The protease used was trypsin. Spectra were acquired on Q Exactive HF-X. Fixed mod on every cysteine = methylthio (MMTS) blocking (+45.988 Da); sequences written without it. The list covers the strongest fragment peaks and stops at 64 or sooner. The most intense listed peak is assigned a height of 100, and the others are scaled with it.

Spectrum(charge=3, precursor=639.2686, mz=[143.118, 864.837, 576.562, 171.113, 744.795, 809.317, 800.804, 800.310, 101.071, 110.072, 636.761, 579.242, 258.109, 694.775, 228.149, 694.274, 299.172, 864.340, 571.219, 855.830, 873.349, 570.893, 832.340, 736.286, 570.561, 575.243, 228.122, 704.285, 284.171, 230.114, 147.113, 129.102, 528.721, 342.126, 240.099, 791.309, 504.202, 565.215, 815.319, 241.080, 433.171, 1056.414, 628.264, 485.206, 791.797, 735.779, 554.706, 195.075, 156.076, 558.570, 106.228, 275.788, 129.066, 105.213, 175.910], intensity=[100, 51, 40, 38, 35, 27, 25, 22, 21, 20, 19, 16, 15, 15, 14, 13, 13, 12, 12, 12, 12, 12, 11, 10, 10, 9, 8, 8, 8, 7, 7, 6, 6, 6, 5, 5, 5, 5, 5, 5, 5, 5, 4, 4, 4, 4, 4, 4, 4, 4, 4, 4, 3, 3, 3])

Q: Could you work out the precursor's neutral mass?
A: 1914.784 Da, calculated as (m/z − 1.00728) × 3.

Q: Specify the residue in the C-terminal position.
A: Lysine, symbol K.

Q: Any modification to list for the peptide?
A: No, none to report.

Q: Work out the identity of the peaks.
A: 147.113 -> y1 +K, 284.171 -> y2 +H, 433.171 -> y3 +C, 504.202 -> y4 +A, 575.243 -> y5 +A, 704.285 -> y6 +E, 832.340 -> y7 +Q, 485.206 -> y8++ +H, 528.721 -> y9++ +S, 579.242 -> y10++ +T, 636.761 -> y11++ +D, 694.274 -> y12++ +D, 744.795 -> y13++ +T, 809.317 -> y14++ +E, 873.349 -> y15++ +Q, 171.113 -> b2 +AV, 299.172 -> b3 +Q, 129.102 -> y1-H2O, 815.319 -> y7-NH3, 735.779 -> y13-H2O++, 736.286 -> y13-NH3++, 800.310 -> y14-H2O++, 800.804 -> y14-NH3++, 864.340 -> y15-H2O++, 864.837 -> y15-NH3++, 143.118 -> a2, 230.114 -> int QE-CO, 240.099 -> int QE-H2O, 258.109 -> int QE, 101.071 -> immonium Q, 110.072 -> immonium H, 694.775 -> y12++ iso1

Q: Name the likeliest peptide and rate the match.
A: AVQETDDTSHQEAACHK
Confidence: 0.99
Other candidates: none

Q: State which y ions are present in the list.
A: y1, y2, y3, y4, y5, y6, y7, y8, y9, y10, y11, y12, y13, y14 and y15.

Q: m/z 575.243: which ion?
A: You are looking at y5 at m/z 575.243, which corresponds to the last 5 residues (AACHK), charge 1+.

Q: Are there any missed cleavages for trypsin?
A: No missed sites.

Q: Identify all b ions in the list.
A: b2 and b3.